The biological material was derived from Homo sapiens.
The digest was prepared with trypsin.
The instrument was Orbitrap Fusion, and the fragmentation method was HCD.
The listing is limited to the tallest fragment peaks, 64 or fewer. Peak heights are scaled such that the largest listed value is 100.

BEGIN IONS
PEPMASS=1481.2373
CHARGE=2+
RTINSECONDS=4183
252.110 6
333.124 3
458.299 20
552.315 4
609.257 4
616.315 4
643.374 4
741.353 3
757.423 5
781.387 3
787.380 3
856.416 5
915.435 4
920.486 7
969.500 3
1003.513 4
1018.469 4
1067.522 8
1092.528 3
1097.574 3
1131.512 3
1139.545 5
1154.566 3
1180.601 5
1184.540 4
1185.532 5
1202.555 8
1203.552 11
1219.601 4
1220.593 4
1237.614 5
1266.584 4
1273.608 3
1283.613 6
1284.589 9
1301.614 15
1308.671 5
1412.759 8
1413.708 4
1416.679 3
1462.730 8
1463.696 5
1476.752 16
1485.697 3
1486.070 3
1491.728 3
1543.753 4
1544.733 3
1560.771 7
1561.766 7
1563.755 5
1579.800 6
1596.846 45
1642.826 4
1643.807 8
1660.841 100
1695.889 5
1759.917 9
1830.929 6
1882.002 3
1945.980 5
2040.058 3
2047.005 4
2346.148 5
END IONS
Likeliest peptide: M(ox)GQLGLGNQTDAVPSPAQIM(ox)YNGQPITK
How sure: 99%
Not ruled out: none in contention
Mods: oxidation on M1 and oxidation on M20; Chemical formula: C126H205N35O43S2; Precursor error: +7.7 ppm; Matched intensity: 73%; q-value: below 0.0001; Protein: Protein RCC2 (RCC2, Q9P258); Observed mass: 2960.460 Da; Stretches of unproven order: M1-Q3, L4-L6, G7-N8, P14-S15, P16-A17, G23-Q24, P25-K28
Fragment annotation: {"1660.84": "y(15)", "1596.85": "y(15)-CH4SO", "458.30": "y(4)", "1476.75": "y(13)", "1301.61": "b(13)", "1203.55": "b(12) iso1", "1284.59": "b(13)-NH3", "1759.92": "y(16)", "1412.76": "y(13)-CH4SO", "1067.52": "y(9)", "1202.56": "b(12)", "1643.81": "y(15)-NH3", "920.49": "y(8)", "1283.61": "b(13)-H2O", "1830.93": "y(17)", "1185.53": "b(12)-NH3", "757.42": "y(7)", "1237.61": "b(13)-CH4SO", "2346.15": "y(22)", "1945.98": "y(18)", "1180.60": "y(10)", "1308.67": "y(11)", "2047.01": "y(19)", "616.32": "b(6)", "1642.83": "y(15)-H2O", "915.44": "b(9)", "1184.54": "b(12)-H2O", "643.37": "y(6)", "552.32": "b(6)-CH4SO", "1131.51": "b(11)", "333.12": "b(3)", "1485.70": "b(15)", "787.38": "b(8)"}